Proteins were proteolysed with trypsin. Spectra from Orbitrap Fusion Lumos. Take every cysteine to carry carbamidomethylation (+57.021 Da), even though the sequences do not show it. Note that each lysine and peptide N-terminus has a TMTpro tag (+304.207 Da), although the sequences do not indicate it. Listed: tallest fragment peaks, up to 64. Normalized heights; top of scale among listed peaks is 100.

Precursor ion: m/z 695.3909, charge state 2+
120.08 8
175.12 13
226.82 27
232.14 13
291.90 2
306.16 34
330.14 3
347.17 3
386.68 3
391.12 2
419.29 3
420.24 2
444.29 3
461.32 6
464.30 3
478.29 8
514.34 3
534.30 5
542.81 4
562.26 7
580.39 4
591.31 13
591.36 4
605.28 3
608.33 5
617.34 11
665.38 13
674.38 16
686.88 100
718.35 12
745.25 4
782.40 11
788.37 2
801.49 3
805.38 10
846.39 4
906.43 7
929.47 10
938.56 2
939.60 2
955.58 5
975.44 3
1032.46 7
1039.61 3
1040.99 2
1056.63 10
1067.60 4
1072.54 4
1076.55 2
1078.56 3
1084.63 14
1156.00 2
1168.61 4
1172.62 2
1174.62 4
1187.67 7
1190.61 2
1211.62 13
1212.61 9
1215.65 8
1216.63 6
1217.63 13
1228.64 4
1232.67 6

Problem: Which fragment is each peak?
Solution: {"120.08": "immonium F", "175.12": "y1", "306.16": "y2", "461.32": "b1", "478.29": "b5++", "534.30": "b6-NH3++", "542.81": "b6++", "580.39": "a2", "591.36": "b2-NH3", "608.33": "b7++", "686.88": "precursor-NH3++", "782.40": "y6", "801.49": "b4-NH3", "929.47": "y7", "938.56": "b5-NH3", "955.58": "b5", "1056.63": "a6", "1067.60": "b6-NH3", "1084.63": "b6"}

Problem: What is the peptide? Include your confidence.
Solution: RFPLHEMR - 0.98

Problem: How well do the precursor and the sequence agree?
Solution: Calculated m/z 695.3909 implies an error of +0.1 ppm.

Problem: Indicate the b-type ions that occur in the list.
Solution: b1, b5, b6 and b7.

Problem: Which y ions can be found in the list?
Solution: y1, y2, y6 and y7.